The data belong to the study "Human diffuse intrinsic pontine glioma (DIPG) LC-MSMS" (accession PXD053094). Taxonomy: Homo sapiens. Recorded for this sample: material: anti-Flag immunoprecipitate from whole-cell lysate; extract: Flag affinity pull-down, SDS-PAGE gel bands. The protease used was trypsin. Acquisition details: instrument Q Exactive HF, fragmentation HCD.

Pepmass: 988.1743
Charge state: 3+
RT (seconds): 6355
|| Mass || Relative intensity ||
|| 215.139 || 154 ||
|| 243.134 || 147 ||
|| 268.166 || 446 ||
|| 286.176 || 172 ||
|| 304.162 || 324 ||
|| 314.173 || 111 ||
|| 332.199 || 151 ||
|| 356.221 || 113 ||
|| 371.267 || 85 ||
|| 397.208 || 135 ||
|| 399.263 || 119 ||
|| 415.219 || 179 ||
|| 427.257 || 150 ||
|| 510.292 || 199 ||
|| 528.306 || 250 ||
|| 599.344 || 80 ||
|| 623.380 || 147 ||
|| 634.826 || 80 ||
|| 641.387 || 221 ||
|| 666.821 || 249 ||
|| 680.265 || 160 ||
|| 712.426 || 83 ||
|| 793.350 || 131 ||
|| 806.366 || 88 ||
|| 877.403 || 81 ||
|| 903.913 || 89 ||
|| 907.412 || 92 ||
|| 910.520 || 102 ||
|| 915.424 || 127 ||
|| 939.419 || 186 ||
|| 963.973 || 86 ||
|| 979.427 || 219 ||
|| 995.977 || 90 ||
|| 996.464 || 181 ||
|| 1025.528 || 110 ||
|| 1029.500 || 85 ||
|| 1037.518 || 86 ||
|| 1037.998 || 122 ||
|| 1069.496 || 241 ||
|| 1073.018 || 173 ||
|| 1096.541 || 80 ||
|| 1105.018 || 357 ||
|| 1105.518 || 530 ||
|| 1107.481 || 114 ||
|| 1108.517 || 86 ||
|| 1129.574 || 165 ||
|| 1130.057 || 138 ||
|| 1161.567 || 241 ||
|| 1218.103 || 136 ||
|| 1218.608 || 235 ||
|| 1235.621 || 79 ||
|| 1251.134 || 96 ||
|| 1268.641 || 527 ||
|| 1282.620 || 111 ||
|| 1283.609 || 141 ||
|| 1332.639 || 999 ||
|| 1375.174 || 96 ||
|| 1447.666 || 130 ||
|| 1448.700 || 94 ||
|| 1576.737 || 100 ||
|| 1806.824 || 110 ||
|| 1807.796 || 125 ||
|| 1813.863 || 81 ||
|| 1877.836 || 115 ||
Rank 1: LTALELIAFLATEEDPKQWLNM(ox)DER
Conf.: firm, 99%
Mods: oxidation on M22 | Calculated monoisotopic mass: 2961.4794 Da | Precursor mass error: +7.3 ppm | Explained intensity: 75% | From protein: Activating signal cointegrator 1 complex subunit 3 (ASCC3, Q8N3C0) | Residues: 1570-1594 | Measured neutral mass: 2961.501 Da | Stretches of unproven order: L1-T2, T12-E14, P16-K17, N21-D23, E24-R25
Fragment assignments: 215.139 is b2 | 243.134 is internal LE | 268.166 is b3-H2O | 286.176 is b3 | 304.162 is y2 | 314.173 is internal ALE | 332.199 is internal IAF | 356.221 is internal LEL | 371.267 is a4 | 399.263 is b4 | 415.219 is internal TALE | 427.257 is internal ALEL | 510.292 is b5-H2O | 528.306 is b5 | 623.380 is b6-H2O | 634.826 is y10-CH4SO^2 | 641.387 is b6 | 666.821 is y10^2 | 680.265 is y5 | 793.350 is y6 | 903.913 is y14^2 | 939.419 is y15^2 | 979.427 is y7 | 995.977 is y16^2 | 1069.496 is y17^2 | 1073.018 is y18-CH4SO^2 | 1105.018 is y18^2 | 1105.518 is y18^2+i | 1107.481 is y8 | 1161.567 is y19^2 | 1218.103 is y20^2 | 1218.608 is y20^2+i | 1268.641 is y10-CH4SO | 1282.620 is y21^2 | 1332.639 is y10 | 1447.666 is y11 | 1806.824 is y14 | 1877.836 is y15